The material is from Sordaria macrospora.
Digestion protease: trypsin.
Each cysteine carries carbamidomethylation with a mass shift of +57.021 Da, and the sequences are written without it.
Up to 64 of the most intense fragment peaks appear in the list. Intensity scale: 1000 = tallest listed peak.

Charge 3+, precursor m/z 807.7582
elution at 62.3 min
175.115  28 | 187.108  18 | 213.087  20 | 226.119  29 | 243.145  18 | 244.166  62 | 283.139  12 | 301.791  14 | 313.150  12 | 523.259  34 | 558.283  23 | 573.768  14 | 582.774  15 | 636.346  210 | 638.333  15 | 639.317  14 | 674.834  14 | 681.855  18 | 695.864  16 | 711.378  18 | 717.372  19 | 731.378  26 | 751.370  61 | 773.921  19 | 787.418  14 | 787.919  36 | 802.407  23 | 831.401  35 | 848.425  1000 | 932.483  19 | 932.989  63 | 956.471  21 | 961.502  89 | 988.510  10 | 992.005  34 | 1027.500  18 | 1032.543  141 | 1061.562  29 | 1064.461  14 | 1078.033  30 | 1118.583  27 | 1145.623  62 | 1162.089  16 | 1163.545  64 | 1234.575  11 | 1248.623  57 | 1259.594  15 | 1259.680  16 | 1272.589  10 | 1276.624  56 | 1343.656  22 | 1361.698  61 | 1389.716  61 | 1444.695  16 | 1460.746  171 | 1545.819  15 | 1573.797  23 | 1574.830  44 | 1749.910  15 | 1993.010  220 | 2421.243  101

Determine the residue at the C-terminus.
R (arginine).

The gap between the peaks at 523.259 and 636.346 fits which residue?
The difference is 113.087, which corresponds to leucine or isoleucine (L/I), residue mass 113.084.

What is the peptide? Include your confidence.
VSNKENGYRDIIAIPDLNSFR, probability 0.99

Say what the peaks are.
187.108 → b2
213.087 → PD internal
243.145 → NK internal
283.139 → b3-H2O
523.259 → y4
558.283 → b5
573.768 → b10-NH3²⁺
636.346 → y5
751.370 → y6
787.418 → b14²⁺
831.401 → y7-NH3
848.425 → y7
932.483 → y16²⁺
961.502 → y8
988.510 → y17-NH3²⁺
1032.543 → y9
1145.623 → y10
1163.545 → b10
1248.623 → a11
1259.594 → b11-NH3
1276.624 → b11
1389.716 → b12
1460.746 → b13
1749.910 → y15
1993.010 → y17
2421.243 → parent

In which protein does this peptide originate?
Glutamine synthetase (SMACR_05987, A0A8S8ZW67), residues 56 to 76.

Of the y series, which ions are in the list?
y4, y5, y6, y7, y8, y9, y10, y15, y16 and y17.

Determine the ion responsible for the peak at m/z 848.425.
m/z 848.425 is identified as y7, representing the last 7 residues (PDLNSFR), charge 1+.